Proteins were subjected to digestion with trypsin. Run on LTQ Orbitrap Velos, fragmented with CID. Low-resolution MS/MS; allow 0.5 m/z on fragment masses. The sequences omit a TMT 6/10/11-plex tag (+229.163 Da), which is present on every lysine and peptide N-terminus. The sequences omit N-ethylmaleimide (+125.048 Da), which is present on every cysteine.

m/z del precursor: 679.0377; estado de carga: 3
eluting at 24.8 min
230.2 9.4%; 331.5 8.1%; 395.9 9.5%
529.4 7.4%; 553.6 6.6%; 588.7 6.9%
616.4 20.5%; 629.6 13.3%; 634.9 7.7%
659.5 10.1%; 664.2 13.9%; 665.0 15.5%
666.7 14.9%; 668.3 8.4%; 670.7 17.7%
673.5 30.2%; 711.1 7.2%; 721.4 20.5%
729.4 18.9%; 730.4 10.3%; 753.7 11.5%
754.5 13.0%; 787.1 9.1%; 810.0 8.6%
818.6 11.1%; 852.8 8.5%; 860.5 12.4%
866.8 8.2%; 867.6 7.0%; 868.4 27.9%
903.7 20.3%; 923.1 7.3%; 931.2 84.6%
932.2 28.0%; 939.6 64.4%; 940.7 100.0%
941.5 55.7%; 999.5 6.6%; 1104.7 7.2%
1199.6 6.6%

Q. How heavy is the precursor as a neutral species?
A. 2034.091 Da = 3 × (m/z − 1.00728).

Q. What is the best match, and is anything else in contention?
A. {"AVESLMAANEEKER": "high"}

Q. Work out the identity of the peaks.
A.
331.5	y3(2+)
395.9	y4(2+)
529.4	b3
588.7	y8(2+)
616.4	b4
729.4	b5
730.4	b5+i
753.7	y11(2+)
818.6	y12(2+)
860.5	b6
866.8	b12(2+)
868.4	y13(2+)
931.2	b13(2+)
1104.7	y7

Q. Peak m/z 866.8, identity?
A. m/z 866.8 is labelled b12(2+), which refers to the first 12 residues (AVESLMAANEEK), charge 2+.